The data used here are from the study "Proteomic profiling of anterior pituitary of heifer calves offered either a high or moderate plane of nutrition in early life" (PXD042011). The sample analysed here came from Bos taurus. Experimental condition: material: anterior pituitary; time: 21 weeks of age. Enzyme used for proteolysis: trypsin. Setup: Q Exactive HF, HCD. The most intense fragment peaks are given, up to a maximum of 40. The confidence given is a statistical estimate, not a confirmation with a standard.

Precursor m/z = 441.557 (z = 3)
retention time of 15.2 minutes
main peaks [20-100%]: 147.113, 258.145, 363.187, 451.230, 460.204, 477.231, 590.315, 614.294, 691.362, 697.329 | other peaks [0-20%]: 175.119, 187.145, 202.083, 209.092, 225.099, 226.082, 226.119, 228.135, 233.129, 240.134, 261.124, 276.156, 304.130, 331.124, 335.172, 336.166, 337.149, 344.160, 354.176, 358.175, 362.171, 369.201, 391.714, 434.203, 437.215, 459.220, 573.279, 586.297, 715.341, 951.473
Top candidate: ENKPYTLNSEK
Match probability: 99%
Mods: none | Calculated monoisotopic mass: 1321.6514 Da | Matched intensity: 74% | From protein: Secretogranin-2 (SCG2, P20616) | Protein's organism: Bos taurus | Precursor neutral mass: 1321.649 Da
Peak identities:
m/z 147.113: y1
m/z 202.083: NS internal
m/z 226.082: b2-H2O
m/z 226.119: b4-H2O^2
m/z 228.135: LN internal
m/z 233.129: PY-CO internal
m/z 258.145: y2-H2O
m/z 261.124: PY internal
m/z 276.156: y2
m/z 331.124: NSE internal
m/z 344.160: PYT-H2O internal
m/z 354.176: b3-H2O
m/z 358.175: b6-H2O^2
m/z 362.171: PYT internal
m/z 363.187: y3
m/z 451.230: b4-H2O
m/z 459.220: y4-H2O
m/z 460.204: y4-NH3
m/z 477.231: y4
m/z 590.315: y5
m/z 614.294: b5-H2O
m/z 691.362: y6
m/z 715.341: b6-H2O
m/z 951.473: y8